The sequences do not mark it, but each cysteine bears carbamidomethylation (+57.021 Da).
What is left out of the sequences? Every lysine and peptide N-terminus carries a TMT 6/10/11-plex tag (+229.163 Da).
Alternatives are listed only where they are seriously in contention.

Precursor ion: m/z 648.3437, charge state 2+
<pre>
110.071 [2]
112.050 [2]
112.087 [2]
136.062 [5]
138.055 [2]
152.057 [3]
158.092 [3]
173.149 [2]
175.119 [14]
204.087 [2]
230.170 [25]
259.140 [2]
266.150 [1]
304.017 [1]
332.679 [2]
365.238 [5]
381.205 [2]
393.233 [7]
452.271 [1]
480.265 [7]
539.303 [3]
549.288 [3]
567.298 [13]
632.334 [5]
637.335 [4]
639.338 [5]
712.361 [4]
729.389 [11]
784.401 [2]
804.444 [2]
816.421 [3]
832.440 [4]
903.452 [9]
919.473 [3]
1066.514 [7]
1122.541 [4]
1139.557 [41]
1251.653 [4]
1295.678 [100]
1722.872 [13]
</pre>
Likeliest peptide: YSSPPASTTR
Estimated confidence: 99%
Precursor error: +0.6 ppm
Backbone bonds with an ion: 7 of 9
Measured neutral mass: 1294.673 Da
Identified fragments:
112.087,Imm-R-NH3
158.092,y1-NH3
175.119,y1
230.170,intact tag
259.140,y2-NH3
266.150,internal PPA
365.238,a1
393.233,b1
452.271,a2
480.265,b2
539.303,a3
549.288,b3-H2O
567.298,b3
632.334,y6
639.338,p-H2O^2+
712.361,y7-NH3
729.389,y7
804.444,a6
816.421,y8
832.440,b6
903.452,y9
919.473,b7
1295.678,p

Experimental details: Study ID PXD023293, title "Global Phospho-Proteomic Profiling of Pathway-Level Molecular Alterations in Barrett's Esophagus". The sample material stems from Homo sapiens. The sample: material: esophageal biopsy; multiplexed: Barrett's esophagus, paired adjacent normal and non-Barrett's control biopsies. Digestion of the proteins employed trypsin. MS/MS acquired on Q Exactive HF-X. Multiply charged fragments may be listed at their singly charged m/z, since the data were charge-deconvoluted.